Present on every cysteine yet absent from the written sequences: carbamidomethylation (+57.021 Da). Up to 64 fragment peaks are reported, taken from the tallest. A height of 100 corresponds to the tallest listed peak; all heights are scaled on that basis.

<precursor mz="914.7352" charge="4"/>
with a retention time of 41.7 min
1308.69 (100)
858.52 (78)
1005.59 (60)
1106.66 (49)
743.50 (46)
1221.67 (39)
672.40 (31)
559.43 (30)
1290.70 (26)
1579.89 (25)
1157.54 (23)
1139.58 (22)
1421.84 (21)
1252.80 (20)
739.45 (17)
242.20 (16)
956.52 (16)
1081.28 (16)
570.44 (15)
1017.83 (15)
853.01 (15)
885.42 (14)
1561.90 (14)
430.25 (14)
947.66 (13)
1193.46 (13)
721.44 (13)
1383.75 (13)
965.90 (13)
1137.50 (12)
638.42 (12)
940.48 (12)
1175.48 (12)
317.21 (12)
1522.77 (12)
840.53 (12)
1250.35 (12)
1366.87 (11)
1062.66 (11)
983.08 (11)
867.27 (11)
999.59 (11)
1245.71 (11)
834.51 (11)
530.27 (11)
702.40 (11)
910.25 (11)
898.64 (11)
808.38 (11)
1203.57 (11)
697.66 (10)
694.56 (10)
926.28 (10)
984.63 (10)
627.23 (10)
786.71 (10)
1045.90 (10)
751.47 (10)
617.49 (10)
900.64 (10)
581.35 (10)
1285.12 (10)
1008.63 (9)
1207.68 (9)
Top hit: LQEGIDTGAANSILIKPNQIGTLSDTFDAIELAAR - 99%
Modified residues: none
Formula: C159H263N43O55
Fragment annotation:
y3: 317.21
y4: 430.25
y5: 559.43
y6: 672.40
y7: 743.50
y8: 858.52
y9: 1005.59
y10: 1106.66
y11: 1221.67
y12: 1308.69
y14: 1522.77
y15: 1579.89
y21 2+: 1137.50
y23 2+: 1250.35
b2: 242.20
b9: 885.42
b10: 956.52
b12: 1157.54
b14: 1383.75
y8-H2O: 840.53
y12-H2O: 1290.70
b6-H2O: 638.42
b7-H2O: 739.45
b12-H2O: 1139.58
y13 or y27 2+: 1421.84

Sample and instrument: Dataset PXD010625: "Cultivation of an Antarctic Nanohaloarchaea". Proteolysis was carried out with trypsin. Source instrument: Orbitrap Fusion Lumos. The fragment scans are low resolution (about ±0.5 m/z).